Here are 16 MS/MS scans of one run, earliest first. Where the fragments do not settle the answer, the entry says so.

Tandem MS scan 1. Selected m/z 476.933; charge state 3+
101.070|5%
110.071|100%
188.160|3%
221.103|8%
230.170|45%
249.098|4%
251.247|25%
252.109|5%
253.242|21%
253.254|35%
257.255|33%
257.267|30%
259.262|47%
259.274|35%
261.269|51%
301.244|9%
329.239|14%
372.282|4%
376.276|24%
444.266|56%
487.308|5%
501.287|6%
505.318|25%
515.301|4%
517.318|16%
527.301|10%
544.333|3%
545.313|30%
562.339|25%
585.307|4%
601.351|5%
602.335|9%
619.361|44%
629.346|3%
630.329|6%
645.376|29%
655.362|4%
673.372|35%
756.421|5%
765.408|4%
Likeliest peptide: (tmt)-N(deam)QISHNEK(tmt) [0.70]; alternatively (tmt)-NQ(deam)ISHNEK(tmt) [0.20]
Too few site-determining ions to place the modification firmly.
Protein's organism: Mytilus galloprovincialis
Peak identities (first sequence): 376.276: y1, 505.318: y2, 619.361: y3, 756.421: y4, 673.372: b4, 487.308: y2-H2O, 601.351: y3-H2O, 602.335: y3-NH3, 655.362: b4-H2O, 645.376: a4, 101.070: imm(Q), 110.071: imm(H), 230.170: whole tag

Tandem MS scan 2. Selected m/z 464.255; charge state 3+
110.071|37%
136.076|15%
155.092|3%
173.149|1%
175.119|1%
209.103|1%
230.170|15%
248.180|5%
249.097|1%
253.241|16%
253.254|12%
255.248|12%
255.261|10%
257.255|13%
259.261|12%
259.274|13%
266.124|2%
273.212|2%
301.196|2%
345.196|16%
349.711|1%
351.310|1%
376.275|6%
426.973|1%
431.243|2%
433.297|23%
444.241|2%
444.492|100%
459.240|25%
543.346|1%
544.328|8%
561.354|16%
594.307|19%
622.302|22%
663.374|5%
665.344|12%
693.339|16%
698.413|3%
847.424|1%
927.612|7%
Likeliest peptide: (tmt)-N(deam)NYAHQGK(tmt) [0.95]
Modified residues: a TMT 6/10/11-plex tag on the N-terminus, deamidation on N1 and a TMT 6/10/11-plex tag on K8
Peak identities: 376.275: y1, 433.297: y2, 561.354: y3, 698.413: y4, 349.711: y4++, 345.196: b1, 459.240: b2, 622.302: b3, 693.339: b4, 543.346: y3-H2O, 544.328: y3-NH3, 431.243: a2, 594.307: a3, 665.344: a4, 209.103: internal AH, 266.124: internal HQ, 110.071: imm(H), 136.076: imm(Y), 230.170: whole tag

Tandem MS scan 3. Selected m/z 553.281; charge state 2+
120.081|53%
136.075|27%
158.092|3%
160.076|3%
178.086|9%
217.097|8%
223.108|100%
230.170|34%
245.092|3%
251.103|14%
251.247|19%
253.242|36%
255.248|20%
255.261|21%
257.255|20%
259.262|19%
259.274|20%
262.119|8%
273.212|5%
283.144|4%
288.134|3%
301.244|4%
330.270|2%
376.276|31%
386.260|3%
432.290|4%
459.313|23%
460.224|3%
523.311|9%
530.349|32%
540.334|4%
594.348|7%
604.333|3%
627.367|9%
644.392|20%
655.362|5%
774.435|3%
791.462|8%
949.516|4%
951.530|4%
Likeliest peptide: SYFNAM(ox)K(tmt) [0.50]
Peak identities: 376.276: y1, 523.311: y2, 594.348: y3, 251.103: b2, 459.313: y2-CH4SO, 530.349: y3-CH4SO, 644.392: y4-CH4SO, 791.462: y5-CH4SO, 223.108: a2, 120.081: imm(F), 136.075: imm(Y), 230.170: whole tag

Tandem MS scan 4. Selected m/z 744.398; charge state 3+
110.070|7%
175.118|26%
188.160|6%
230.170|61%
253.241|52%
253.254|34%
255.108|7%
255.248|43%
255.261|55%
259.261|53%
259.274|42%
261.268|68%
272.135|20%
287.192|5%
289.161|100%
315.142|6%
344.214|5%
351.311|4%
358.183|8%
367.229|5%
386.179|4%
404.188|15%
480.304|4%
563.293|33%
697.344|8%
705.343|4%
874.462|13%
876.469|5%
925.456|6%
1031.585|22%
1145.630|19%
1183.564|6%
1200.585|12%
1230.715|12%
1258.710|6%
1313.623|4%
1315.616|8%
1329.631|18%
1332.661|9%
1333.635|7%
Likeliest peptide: (tmt)-GTGNK(tmt)N(deam)NIVIQNDN(deam)NR [0.95]
Modified residues: a TMT 6/10/11-plex tag on the N-terminus, a TMT 6/10/11-plex tag on K5, deamidation on N6 and deamidation on N14
Peak identities: 175.118: y1, 289.161: y2, 404.188: y3, 1200.585: y10, 1315.616: y11, 287.192: b1, 1031.585: b6, 1145.630: b7, 1258.710: b8, 272.135: y2-NH3, 386.179: y3-H2O, 1183.564: y10-NH3, 1230.715: a8, 230.170: whole tag

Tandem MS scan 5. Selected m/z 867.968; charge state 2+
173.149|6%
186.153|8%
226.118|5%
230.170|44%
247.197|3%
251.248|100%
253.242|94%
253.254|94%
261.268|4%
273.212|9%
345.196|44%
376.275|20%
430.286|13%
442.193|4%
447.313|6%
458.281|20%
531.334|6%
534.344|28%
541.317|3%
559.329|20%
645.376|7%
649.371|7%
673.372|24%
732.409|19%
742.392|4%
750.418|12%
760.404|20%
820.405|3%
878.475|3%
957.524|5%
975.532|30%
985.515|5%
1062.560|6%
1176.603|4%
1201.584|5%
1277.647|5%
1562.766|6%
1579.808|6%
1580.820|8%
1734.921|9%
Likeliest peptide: (tmt)-DLTNSPQTDSAK(tmt) [0.75]
Peak identities: 376.275: y1, 447.313: y2, 534.344: y3, 649.371: y4, 750.418: y5, 878.475: y6, 975.532: y7, 1062.560: y8, 1176.603: y9, 1277.647: y10, 345.196: b1, 458.281: b2, 559.329: b3, 673.372: b4, 760.404: b5, 985.515: b7, 1201.584: b9, 732.409: y5-H2O, 957.524: y7-H2O, 541.317: b3-H2O, 742.392: b5-H2O, 430.286: a2, 531.334: a3, 645.376: a4, 1734.921: parent, 226.118: internal PQ, 442.193: internal PQTD, 230.170: whole tag

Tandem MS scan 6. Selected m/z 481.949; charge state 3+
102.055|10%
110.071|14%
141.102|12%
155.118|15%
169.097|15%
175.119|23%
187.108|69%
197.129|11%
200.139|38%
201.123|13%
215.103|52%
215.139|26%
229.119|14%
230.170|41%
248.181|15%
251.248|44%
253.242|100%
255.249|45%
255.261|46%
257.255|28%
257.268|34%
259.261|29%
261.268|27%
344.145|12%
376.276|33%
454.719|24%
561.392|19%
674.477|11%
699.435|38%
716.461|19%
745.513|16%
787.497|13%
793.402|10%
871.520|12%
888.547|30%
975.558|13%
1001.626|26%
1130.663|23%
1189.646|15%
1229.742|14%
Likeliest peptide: VDVEITAPSK(tmt)R [0.99]
Modified residues: a TMT 6/10/11-plex tag on K10
Protein's organism: Mytilus galloprovincialis
Peak identities: 175.119: y1, 716.461: y4, 787.497: y5, 888.547: y6, 1001.626: y7, 1130.663: y8, 1229.742: y9, 215.103: b2, 699.435: y4-NH3, 871.520: y6-NH3, 187.108: a2, 344.145: internal DVE, 102.055: imm(E), 230.170: whole tag

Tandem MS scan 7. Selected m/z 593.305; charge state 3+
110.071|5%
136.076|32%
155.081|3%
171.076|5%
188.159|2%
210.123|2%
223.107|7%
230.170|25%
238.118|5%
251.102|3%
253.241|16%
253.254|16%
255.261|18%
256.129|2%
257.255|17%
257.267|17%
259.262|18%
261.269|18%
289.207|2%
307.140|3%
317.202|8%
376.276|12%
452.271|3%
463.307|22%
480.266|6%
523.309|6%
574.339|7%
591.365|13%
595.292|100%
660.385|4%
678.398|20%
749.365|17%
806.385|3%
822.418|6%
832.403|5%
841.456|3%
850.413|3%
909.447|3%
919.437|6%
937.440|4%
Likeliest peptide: (tmt)-SYDPGTSYSQSK(tmt) [0.99]
Modified residues: a TMT 6/10/11-plex tag on the N-terminus and a TMT 6/10/11-plex tag on K12
Protein's organism: Mytilus galloprovincialis
Termini: one end was not made by the enzyme
Peak identities: 376.276: y1, 463.307: y2, 591.365: y3, 678.398: y4, 841.456: y5, 317.202: b1, 480.266: b2, 595.292: b3, 749.365: b5, 850.413: b6, 937.440: b7, 574.339: y3-NH3, 660.385: y4-H2O, 832.403: b6-H2O, 919.437: b7-H2O, 289.207: a1, 452.271: a2, 822.418: a6, 909.447: a7, 155.081: internal PG, 223.107: internal SY-CO, 238.118: internal PGT-H2O, 251.102: internal SY, 256.129: internal PGT, 136.076: imm(Y), 230.170: whole tag

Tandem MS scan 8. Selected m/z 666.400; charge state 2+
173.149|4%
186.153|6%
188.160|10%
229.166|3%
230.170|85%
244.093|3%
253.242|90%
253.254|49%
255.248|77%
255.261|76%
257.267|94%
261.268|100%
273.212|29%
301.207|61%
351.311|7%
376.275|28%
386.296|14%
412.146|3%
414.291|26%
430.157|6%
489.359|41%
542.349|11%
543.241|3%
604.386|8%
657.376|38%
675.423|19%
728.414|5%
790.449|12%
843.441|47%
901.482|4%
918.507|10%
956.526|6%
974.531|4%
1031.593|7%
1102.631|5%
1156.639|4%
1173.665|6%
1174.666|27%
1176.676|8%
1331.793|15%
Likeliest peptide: no peptide assigned

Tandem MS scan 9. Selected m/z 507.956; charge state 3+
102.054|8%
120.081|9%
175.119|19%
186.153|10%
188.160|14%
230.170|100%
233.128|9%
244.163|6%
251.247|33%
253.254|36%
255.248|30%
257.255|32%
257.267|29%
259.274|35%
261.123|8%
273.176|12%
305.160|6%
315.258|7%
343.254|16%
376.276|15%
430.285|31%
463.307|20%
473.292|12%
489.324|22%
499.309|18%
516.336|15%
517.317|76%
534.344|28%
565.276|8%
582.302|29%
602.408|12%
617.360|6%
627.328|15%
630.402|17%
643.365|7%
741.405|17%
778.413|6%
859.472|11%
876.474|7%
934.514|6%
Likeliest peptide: (tmt)-LSSINDEASK(tmt) [0.75]
Peak identities: 376.276: y1, 463.307: y2, 534.344: y3, 778.413: y5, 343.254: b1, 430.285: b2, 517.317: b3, 630.402: b4, 859.472: b6, 516.336: y3-H2O, 499.309: b3-H2O, 315.258: a1, 489.324: a3, 602.408: a4, 102.054: imm(E), 230.170: whole tag

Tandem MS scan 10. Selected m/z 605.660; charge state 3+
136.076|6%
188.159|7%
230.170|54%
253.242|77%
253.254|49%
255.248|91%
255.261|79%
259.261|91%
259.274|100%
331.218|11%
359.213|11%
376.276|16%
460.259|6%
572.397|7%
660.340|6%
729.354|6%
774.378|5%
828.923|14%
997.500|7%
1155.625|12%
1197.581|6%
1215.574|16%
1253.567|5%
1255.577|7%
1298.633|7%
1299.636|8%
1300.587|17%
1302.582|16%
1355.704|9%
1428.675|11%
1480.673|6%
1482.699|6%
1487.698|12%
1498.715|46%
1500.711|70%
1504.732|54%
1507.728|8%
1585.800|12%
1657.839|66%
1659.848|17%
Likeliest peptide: unidentified

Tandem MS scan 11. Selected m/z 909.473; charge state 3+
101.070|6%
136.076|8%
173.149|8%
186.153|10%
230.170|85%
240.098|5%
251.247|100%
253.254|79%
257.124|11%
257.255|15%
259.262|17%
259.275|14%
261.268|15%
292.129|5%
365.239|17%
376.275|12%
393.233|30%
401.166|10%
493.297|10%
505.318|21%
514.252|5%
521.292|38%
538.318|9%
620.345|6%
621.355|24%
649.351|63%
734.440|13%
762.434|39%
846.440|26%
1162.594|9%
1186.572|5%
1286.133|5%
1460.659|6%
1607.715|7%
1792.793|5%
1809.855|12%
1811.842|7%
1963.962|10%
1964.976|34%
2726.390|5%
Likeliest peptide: (tmt)-YQQLPSSEITFSNRPEN(deam)EK(tmt) [0.99]
Modified residues: a TMT 6/10/11-plex tag on the N-terminus, deamidation on N17 and a TMT 6/10/11-plex tag on K19
Peak identities: 376.275: y1, 505.318: y2, 620.345: y3, 846.440: y5, 1964.976: y15, 393.233: b1, 521.292: b2, 649.351: b3, 762.434: b4, 1162.594: b8, 365.239: a1, 493.297: a2, 621.355: a3, 734.440: a4, 2726.390: parent, 257.124: internal QQ, 401.166: internal PSSE, 514.252: internal PSSEI, 101.070: imm(Q), 136.076: imm(Y), 230.170: whole tag

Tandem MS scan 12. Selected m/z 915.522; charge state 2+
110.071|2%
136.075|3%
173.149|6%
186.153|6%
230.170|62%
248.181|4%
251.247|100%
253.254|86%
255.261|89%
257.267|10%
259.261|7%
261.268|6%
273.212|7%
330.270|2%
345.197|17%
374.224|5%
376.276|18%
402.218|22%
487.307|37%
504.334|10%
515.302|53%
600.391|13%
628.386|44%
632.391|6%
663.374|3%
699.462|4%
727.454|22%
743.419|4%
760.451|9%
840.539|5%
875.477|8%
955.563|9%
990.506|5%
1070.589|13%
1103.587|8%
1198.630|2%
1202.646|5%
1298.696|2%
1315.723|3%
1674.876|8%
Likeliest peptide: (tmt)-DGVIILDDQQQK(tmt) [0.45]; alternatively (tmt)-DGIVILDDQQQK(tmt) [0.25]
Two adjacent residues could be the other way round.
Peak identities (first sequence): 376.276: y1, 504.334: y2, 632.391: y3, 760.451: y4, 875.477: y5, 990.506: y6, 1103.587: y7, 743.419: y11++, 345.197: b1, 402.218: b2, 727.454: b5, 840.539: b6, 955.563: b7, 1070.589: b8, 487.307: y2-NH3, 374.224: a2, 699.462: a5, 230.170: whole tag

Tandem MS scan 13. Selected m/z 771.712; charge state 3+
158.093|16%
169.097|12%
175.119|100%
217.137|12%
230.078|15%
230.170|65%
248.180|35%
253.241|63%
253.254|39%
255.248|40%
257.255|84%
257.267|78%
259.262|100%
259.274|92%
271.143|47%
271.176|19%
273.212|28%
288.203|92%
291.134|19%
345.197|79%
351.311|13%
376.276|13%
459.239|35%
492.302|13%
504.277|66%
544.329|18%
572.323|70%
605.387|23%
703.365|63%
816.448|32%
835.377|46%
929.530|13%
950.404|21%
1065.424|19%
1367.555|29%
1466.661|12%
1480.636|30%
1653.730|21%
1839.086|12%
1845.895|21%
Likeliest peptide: (tmt)-N(deam)NLMILYRDDSEDSEIR [0.90]; alternatively (tmt)-NN(deam)LMILYRDDSEDSEIR [0.10]
Too few site-determining ions to place the modification firmly.
Modified residues: a TMT 6/10/11-plex tag on the N-terminus and deamidation on N1
Protein's organism: Mytilus galloprovincialis
Peak identities (first sequence): 175.119: y1, 288.203: y2, 504.277: y4, 835.377: y7, 950.404: y8, 1065.424: y9, 345.197: b1, 459.239: b2, 572.323: b3, 703.365: b4, 816.448: b5, 929.530: b6, 158.093: y1-NH3, 271.176: y2-NH3, 544.329: a3, 230.170: whole tag

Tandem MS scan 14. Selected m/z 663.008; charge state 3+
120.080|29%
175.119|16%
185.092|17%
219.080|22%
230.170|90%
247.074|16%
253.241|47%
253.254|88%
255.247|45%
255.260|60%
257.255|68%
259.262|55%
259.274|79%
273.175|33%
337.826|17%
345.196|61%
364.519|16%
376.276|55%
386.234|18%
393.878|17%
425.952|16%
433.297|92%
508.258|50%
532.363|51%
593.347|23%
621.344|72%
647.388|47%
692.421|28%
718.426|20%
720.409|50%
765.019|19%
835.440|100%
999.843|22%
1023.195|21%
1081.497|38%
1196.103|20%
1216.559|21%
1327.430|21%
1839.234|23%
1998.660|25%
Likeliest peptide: (tmt)-N(deam)YLVDMDSTADVGK(tmt) [0.99]
Modified residues: a TMT 6/10/11-plex tag on the N-terminus, deamidation on N1 and a TMT 6/10/11-plex tag on K14
Protein's organism: Mytilus galloprovincialis
Peak identities: 376.276: y1, 433.297: y2, 532.363: y3, 647.388: y4, 718.426: y5, 345.196: b1, 508.258: b2, 621.344: b3, 720.409: b4, 835.440: b5, 1081.497: b7, 593.347: a3, 219.080: internal DM-CO, 247.074: internal DM, 230.170: whole tag

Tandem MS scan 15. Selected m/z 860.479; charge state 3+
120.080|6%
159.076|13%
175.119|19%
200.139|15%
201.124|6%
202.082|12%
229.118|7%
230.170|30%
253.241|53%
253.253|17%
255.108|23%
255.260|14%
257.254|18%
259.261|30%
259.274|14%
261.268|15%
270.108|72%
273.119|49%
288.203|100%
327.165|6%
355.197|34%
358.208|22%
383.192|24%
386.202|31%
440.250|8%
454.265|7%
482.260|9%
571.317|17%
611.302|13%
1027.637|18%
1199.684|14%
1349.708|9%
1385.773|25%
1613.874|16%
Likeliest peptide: ASNLVPGDIVEVSVGDK(tmt)VPADIR [0.90]
Modified residues: a TMT 6/10/11-plex tag on K17
Protein's organism: Mytilus galloprovincialis
Peak identities: 175.119: y1, 288.203: y2, 571.317: y5, 1027.637: y7, 1199.684: y9, 1385.773: y11, 1613.874: y13, 159.076: b2, 273.119: b3, 386.202: b4, 255.108: b3-H2O, 358.208: a4, 201.124: internal DI-CO, 202.082: internal SN, 229.118: internal DI, 270.108: internal PGD, 383.192: internal PGDI, 482.260: internal PGDIV, 611.302: internal PGDIVE, 230.170: whole tag

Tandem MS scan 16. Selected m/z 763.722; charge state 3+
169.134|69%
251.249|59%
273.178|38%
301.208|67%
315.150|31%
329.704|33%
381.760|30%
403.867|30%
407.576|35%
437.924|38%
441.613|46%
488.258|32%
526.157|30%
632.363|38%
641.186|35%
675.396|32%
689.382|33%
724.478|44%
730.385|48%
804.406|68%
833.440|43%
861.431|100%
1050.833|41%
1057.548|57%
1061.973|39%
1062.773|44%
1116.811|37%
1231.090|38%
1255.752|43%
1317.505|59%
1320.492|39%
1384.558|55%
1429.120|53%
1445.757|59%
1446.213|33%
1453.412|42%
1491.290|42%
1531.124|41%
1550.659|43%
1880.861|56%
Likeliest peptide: (tmt)-APFSGN(deam)GPVIEMEELANQR [0.80]
Peak identities: 488.258: y4, 730.385: y6, 301.208: b1, 632.363: b4, 689.382: b5, 804.406: b6, 861.431: b7, 1057.548: b9, 833.440: a7

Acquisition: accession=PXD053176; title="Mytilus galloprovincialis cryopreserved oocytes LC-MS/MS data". Organism(s): Mytilus galloprovincialis. Experimental condition: material: oocytes; multiplexed conditions: seawater control, DMSO 1.5 M, ethylene glycol 1.5 M, each cryoprotectant with flash freezing or monitored slow freezing; fraction: 3. The protease used was trypsin. The mass spectrometer used for acquisition was LTQ Orbitrap Elite.